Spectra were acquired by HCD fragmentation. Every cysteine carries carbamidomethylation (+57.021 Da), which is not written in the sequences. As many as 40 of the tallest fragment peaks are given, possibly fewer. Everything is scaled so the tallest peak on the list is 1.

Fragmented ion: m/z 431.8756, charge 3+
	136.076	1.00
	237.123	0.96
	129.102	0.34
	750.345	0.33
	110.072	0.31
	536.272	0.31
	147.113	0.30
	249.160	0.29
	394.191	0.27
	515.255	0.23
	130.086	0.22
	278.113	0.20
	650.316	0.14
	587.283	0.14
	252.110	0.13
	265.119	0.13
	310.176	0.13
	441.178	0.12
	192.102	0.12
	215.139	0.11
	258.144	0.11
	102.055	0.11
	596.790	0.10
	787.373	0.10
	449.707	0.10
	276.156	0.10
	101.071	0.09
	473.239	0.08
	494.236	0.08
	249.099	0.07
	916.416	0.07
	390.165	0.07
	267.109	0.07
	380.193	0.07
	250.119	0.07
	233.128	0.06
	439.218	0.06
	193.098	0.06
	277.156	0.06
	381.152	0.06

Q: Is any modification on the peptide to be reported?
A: The answer is no.

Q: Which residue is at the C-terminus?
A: That is lysine (K).

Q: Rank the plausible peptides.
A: TYLEHNPYEK [99%]

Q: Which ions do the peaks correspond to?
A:
147.113 y1
276.156 y2
439.218 y3
536.272 y4
650.316 y5
787.373 y6
394.191 y6++
916.416 y7
515.255 y8++
596.790 y9++
265.119 b2
129.102 y1-H2O
130.086 y1-NH3
258.144 y2-H2O
449.707 y7-H2O++
237.123 a2
249.099 int. EH-H2O
249.160 int. YL-CO
252.110 int. HN
267.109 int. EH
277.156 int. YL
380.193 int. LEH
381.152 int. EHN
390.165 int. PYE
494.236 int. LEHN
102.055 imm. E
110.072 imm. H
136.076 imm. Y

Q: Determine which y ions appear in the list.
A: y1, y2, y3, y4, y5, y6, y7, y8 and y9.

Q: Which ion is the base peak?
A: The ion imm. Y gives the peak at m/z 136.076; it corresponds to the immonium ion of tyrosine.

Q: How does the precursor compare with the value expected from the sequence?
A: The error is +1.0 ppm relative to the theoretical m/z of 431.8752.

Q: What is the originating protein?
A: Cell division cycle 5-like protein (CDC5L, Q99459), residues 614 to 623.